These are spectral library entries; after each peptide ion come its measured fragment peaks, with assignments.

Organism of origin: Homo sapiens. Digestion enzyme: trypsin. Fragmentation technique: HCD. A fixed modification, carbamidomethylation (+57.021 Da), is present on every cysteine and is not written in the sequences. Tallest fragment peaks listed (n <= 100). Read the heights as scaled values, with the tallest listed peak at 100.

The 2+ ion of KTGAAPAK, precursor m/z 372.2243
110.071|2
115.087|5
123.092|2
129.066|2 internal-GA
129.102|100 y(1)-H2O
130.086|34 y(1)-NH3
133.043|2
141.066|2 internal-TG-H2O
141.103|8 internal-AP-CO
147.113|36 y(1)
151.087|4
155.082|2
155.118|2
158.093|1
159.077|3 internal-TG
169.098|9 internal-AP
175.119|8
183.076|2
185.092|2
185.129|5
186.123|2
187.108|3
195.113|2
200.103|2 internal-GAA
200.140|3 y(2)-H2O
212.103|3 internal-TGA-H2O
212.140|2 b(2)-H2O
213.087|2
218.150|16 y(2)
225.099|2
226.119|3
226.155|6
230.114|8 internal-TGA
230.150|3 b(2)
240.098|2
240.135|3 internal-AAP
244.166|11
256.129|2
258.146|1
264.930|3
272.172|2
278.020|1
282.940|7
283.141|2
292.911|2
297.157|3 internal-GAAP
297.192|6 y(3)-H2O
301.151|6 internal-TGAA
301.188|2
311.135|2
315.203|81 y(3)
325.898|2
326.894|2
327.167|1
327.859|2
340.199|3 b(4)-H2O
341.184|1 b(4)-NH3
344.862|11
345.870|4
353.863|1
353.909|2
354.064|3
354.251|3
354.857|4
356.072|2
360.199|2
362.873|9
368.193|2
380.887|2
386.240|12 y(4)
389.859|9
398.204|4
401.251|3 a(5)
407.870|2
411.236|3 b(5)-H2O
412.219|6 b(5)-NH3
429.246|16 b(5)
451.230|2
455.263|3
457.278|3 y(5)
462.233|1
468.823|1
468.855|1
469.241|2
514.299|32 y(6)
530.265|1
544.275|2
551.331|2
552.317|2
558.301|2
569.343|4 a(7)
579.327|3 b(7)-H2O
597.336|9 b(7)
605.304|1
615.347|45 y(7)
616.271|3
625.332|5
Probability correct: 99%

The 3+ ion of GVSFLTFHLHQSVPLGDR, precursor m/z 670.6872
110.065|1
110.071|14 H immonium
110.370|1
110.380|4
116.070|1
120.080|20 F immonium
125.394|1
129.102|66 a(2)
134.993|3
146.989|1
157.096|18 b(2)
166.966|2
169.377|1
171.112|2 internal-LG
175.118|29 y(1)
183.149|5
199.106|4
207.112|32 internal-SF-CO
226.118|14 b(3)-H2O
233.164|4
235.106|15 internal-SF
244.128|13 b(3)
251.148|12 internal-HL
253.284|2
266.124|2 internal-HQ
279.155|8 y(5)^2
285.132|5 internal-FH
313.022|2
328.164|3
345.190|4
347.166|11 y(3)
355.069|2
355.357|2
357.068|4
359.025|4
361.025|13
362.022|5
363.202|3 y(7)-H2O^2
370.197|3
373.186|4 b(4)-H2O
383.189|2 internal-PLGD
386.180|16 internal-TFH
386.331|2
387.192|3
398.216|4 internal-FHL
431.225|3
449.240|2 internal-SFLT
460.247|3 y(4)
470.239|2
483.744|2
497.267|5
499.264|9 internal-LTFH
504.761|4 y(9)^2
507.270|2
508.282|3
540.279|10 y(5)-NH3
547.786|3
552.293|2 y(10)-H2O^2
556.786|3
557.302|100 y(5)
590.794|7
612.340|3
629.831|14 y(11)^2
636.316|3
656.373|13 y(6)
668.843|5 b(12)-H2O^2
703.371|8 y(12)^2
703.870|10 y(12)^2 iso1
715.350|3
743.399|33 y(7)
745.395|4
753.889|25 y(13)^2
755.407|3
764.378|3
801.427|5 y(14)-H2O^2
810.434|11 y(14)^2
854.443|9
871.460|23 y(8)
884.465|9
927.480|17 y(16)^2
1008.516|44 y(9)
1111.562|4
1121.600|21 y(10)
1258.646|4 y(11)
Probability correct: 99%